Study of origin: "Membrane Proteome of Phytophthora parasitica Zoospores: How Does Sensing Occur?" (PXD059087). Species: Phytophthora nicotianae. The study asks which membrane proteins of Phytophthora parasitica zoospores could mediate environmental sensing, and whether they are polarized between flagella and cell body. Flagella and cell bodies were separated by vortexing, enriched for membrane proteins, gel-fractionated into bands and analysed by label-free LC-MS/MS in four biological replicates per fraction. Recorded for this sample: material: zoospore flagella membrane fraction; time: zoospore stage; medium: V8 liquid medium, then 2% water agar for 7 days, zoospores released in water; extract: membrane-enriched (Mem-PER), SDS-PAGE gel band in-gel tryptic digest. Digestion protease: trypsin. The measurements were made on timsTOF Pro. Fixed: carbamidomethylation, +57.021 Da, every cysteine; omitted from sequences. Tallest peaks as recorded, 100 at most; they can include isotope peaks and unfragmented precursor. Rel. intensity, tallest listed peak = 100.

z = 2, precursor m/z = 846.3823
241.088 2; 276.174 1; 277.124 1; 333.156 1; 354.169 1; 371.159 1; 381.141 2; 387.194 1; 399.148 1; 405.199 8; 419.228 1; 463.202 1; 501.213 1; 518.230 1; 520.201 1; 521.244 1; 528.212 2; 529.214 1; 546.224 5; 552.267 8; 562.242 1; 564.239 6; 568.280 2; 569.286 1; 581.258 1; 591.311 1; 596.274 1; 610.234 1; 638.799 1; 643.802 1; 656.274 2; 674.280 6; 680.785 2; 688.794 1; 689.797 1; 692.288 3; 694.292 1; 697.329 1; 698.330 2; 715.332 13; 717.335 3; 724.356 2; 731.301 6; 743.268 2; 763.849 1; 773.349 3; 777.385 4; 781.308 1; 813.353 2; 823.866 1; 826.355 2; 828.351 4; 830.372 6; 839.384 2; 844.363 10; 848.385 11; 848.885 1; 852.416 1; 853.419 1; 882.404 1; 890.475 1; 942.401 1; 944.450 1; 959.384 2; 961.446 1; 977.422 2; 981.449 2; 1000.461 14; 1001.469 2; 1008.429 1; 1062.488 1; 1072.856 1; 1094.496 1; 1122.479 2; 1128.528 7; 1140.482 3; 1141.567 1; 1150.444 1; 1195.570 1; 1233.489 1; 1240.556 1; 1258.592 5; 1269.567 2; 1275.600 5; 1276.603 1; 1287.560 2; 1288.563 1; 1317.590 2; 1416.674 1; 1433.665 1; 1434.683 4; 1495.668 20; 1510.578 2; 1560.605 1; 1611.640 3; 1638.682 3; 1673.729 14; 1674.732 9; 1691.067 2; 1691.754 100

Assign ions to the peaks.
* 405.199 = y3 +KEE
* 552.267 = y4 +F
* 715.332 = y5 +Y
* 844.363 = y6 +Q[+0.9840]
* 1000.461 = y8 +GV
* 1128.528 = y9 +Q
* 1275.600 = y10 +F
* 1433.665 = y12 +GT
* 717.335 = y12(2+)
* 564.239 = b5
* 692.288 = b6 +Q
* 848.385 = b8 +GV
* 977.422 = b9 +Q[+0.9840]
* 1140.482 = b10 +Y
* 1287.560 = b11 +F
* 387.194 = y3-H2O
* 697.329 = y5-H2O
* 826.355 = y6-H2O
* 773.349 = y13-NH3(2+)
* 399.148 = b4-H2O
* 546.224 = b5-H2O
* 674.280 = b6-H2O
* 731.301 = b7-H2O
* 830.372 = b8-H2O
* 1122.479 = b10-H2O
* 1269.567 = b11-H2O
* 763.849 = b13-H2O(2+)
* 1691.754 = p
* 333.156 = internal-FQG
* 568.280 = internal-Q[+0.9840]YFK
* 569.286 = internal-Q[+0.9840]YFK+i
* 1001.469 = y8+i
* 1276.603 = y10+i
* 1288.563 = b11+i

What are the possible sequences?
* EEGTFQGVQ[+0.9840]YFKEE - secure, 99%

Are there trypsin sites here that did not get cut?
It contains 1, located after K12.

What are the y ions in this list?
y3, y4, y5, y6, y8, y9, y10 and y12.

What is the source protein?
Cytochrome c oxidase subunit 6b-1 (AM587_10004583, W2N0S8), residues 71 to 84.

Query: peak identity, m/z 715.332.
Identity of m/z 715.332: y5 - the last 5 residues (YFKEE), charge 1+.